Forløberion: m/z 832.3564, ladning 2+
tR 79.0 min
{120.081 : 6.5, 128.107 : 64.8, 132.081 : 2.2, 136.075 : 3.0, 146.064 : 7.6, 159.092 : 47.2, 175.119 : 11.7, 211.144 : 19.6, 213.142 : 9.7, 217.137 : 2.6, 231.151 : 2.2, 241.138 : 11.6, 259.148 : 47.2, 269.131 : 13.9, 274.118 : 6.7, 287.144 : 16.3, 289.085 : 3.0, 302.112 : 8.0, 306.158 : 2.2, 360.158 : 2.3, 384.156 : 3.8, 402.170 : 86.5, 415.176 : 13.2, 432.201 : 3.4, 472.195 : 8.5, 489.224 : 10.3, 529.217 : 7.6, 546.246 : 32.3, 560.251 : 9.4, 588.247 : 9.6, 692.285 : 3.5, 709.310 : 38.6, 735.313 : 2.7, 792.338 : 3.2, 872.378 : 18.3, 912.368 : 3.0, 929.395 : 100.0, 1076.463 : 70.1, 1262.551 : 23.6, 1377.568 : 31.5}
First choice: (+26)-IM(ox)DWFGYYGGPC(cam)R, 90%
Modifications: an acetaldehyde adduct on the N-terminus, oxidation on M2 and carbamidomethylation on C12; Calculated mass: 1662.6959 Da; Precursor error: +1.4 ppm; Matched intensity: 83%; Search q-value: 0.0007; Precursor neutral mass: 1662.698 Da; Residues whose order the peaks leave open: I1-M2, P11-C12
Annotation:
175.119 y1
432.201 y3
489.224 y4
546.246 y5
709.310 y6
872.378 y7
929.395 y8
1076.463 y9
1262.551 y10
1377.568 y11
287.144 b2
402.170 b3
588.247 b4
735.313 b5
792.338 b6
415.176 y3-17
472.195 y4-17
529.217 y5-17
692.285 y6-17
912.368 y8-17
269.131 b2-18
384.156 b3-18
259.148 a2
560.251 a4
274.118 int DW-28
302.112 int DW
120.081 imm(F)
136.075 imm(Y)
159.092 imm(W)

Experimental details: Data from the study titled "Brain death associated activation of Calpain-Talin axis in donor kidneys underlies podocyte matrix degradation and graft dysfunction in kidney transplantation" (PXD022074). Taxonomy: Homo sapiens. Sample details: run type: fraction series; material: kidney cortex biopsy, pooled; fraction: gel slice 17. The digestion used trypsin. Instrument used: Q Exactive HF.